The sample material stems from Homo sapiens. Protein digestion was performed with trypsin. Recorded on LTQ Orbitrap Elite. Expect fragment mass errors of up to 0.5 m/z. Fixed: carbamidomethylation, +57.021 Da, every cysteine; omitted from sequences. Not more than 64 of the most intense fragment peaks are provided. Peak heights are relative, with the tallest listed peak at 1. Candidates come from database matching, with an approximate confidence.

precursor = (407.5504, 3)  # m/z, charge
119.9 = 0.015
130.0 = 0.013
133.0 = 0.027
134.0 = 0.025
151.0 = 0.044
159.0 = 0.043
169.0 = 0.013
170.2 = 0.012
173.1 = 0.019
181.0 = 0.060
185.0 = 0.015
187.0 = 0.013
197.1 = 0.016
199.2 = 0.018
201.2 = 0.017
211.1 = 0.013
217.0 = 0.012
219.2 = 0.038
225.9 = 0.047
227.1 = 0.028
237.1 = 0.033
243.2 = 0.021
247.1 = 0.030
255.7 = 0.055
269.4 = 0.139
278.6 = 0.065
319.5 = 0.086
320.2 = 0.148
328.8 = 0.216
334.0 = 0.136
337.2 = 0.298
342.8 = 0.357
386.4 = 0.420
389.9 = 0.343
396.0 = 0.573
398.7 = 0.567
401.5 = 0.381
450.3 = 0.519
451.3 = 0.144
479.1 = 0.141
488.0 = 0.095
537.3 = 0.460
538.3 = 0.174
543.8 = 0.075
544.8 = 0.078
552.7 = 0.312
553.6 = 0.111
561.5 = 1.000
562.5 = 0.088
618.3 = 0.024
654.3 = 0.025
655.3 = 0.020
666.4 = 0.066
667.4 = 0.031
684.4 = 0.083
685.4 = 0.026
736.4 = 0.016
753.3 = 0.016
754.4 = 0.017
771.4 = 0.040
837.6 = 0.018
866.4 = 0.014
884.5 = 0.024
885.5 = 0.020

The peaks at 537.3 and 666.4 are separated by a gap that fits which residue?
Between the peaks lies a gap of 129.1, matching glutamate (E), for which the residue mass is 129.0.

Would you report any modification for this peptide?
Affirmative: a SILAC label on K10.

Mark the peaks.
151.0 (y1 +K(+4)), 337.2 (y2 +W), 450.3 (y3 +L), 225.9 (y3²⁺), 537.3 (y4 +S), 666.4 (y5 +E), 488.0 (y8²⁺ +HGN), 561.5 (y9²⁺ +F), 247.1 (b2 +VF), 684.4 (b6), 342.8 (b6²⁺), 771.4 (b7 +S), 386.4 (b7²⁺), 884.5 (b8 +L), 320.2 (y2-NH3), 219.2 (a2), 269.4 (y4²⁺ or b5-H2O²⁺), 334.0 (y5²⁺ or b6-H2O²⁺), 479.1 (y8-H2O²⁺ or y8-NH3²⁺), 401.5 (precursor-H2O³⁺), 159.0 (immonium W), 451.3 (y3 13C), 538.3 (y4 13C), 667.4 (y5 13C), 685.4 (b6 13C)

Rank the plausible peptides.
1. VFHGNESLWK(+4), probability 99%